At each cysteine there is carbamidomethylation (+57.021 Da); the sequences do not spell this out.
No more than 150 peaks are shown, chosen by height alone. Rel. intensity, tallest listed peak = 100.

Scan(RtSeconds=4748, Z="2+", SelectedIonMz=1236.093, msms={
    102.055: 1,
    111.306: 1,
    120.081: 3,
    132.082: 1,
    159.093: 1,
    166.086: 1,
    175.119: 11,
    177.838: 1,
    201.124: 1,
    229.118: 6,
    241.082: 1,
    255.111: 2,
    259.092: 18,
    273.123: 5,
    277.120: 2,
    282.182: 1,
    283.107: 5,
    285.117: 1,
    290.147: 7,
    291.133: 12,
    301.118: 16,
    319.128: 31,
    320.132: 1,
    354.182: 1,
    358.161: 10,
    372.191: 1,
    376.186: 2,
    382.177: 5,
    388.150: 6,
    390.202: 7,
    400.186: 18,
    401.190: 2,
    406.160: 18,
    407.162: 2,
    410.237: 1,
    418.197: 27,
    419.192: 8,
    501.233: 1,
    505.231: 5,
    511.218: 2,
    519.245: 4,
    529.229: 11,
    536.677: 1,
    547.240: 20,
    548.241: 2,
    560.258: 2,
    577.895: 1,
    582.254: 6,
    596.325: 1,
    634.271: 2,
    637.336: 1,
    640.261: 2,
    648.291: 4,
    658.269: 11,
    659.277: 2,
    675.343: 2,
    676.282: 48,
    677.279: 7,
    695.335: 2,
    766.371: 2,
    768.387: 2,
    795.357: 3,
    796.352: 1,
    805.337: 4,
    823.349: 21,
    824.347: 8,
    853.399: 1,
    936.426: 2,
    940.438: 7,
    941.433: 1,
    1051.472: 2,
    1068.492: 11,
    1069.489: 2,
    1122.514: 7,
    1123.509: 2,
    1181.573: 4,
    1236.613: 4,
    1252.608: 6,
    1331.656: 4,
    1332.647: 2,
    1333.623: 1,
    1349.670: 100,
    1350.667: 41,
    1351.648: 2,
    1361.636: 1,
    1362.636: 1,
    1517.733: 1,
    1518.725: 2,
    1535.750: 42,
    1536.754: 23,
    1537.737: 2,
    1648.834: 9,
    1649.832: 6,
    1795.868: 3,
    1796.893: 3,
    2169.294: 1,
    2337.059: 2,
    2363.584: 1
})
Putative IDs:
#1 [+42.0106]-EFVEEFIWPAIQSSALYEDR 90%
PTMs: acetylation on the N-terminus; Intensity explained: 92%; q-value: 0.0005; Source protein: Argininosuccinate synthase (ASS1, P00966); Position in protein: 67-86
Matched peaks: y12 (1349.670); b5 (676.282); y13 (1535.750); y12+i (1350.667); b2 (319.128); b3 (418.197); y13+i (1536.754); b6 (823.349); b4 (547.240); b3-18 (400.186); int. EEF (406.160); int. EE (259.092); b2-18 (301.118); a2 (291.133); b4-18 (529.229); y1 (175.119); y9 (1068.492); b5-18 (658.269); int. VEE (358.161); y14 (1648.834); b6+i (824.347); y3 (419.192); b5+i (677.279); y8 (940.438); b8 (1122.514); a3 (390.202); y2 (290.147); y4 (582.254); y14+i (1649.832); y11 (1252.608); int. VE (229.118); int. EEF-18 (388.150); int. FVEE (505.231); y2-17 (273.123); a4 (519.245); y12-18 (1331.656); y10 (1181.573); b6-18 (805.337); a5 (648.291); immonium F (120.081); a6 (795.357); y6 (766.371); b7 (936.426); y13-17 (1518.725); y9-17 (1051.472); b4+i (548.241); y9+i (1069.489); int. EEF+i (407.162); y5 (695.335); y13^2 (768.387); int. FVE (376.186); int. EF (277.120); y12^2 (675.343); b5-18+i (659.277); b8+i (1123.509); b3-18+i (401.190); y7 (853.399); int. PAIQ (410.237); y13-18 (1517.733); b2+i (320.132); immonium W (159.093); int. EE-18 (241.082); int. VE-28 (201.124); y8+i (941.433); int. PAI (282.182); immonium E (102.055)

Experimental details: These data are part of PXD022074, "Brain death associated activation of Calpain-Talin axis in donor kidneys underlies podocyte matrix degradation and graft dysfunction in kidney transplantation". The sample was prepared from Homo sapiens. Conditions of this sample: run type: fraction series; material: kidney cortex biopsy, pooled; fraction: gel slice 14. The peptides come from proteins digested with trypsin. The measurements were made on Q Exactive HF.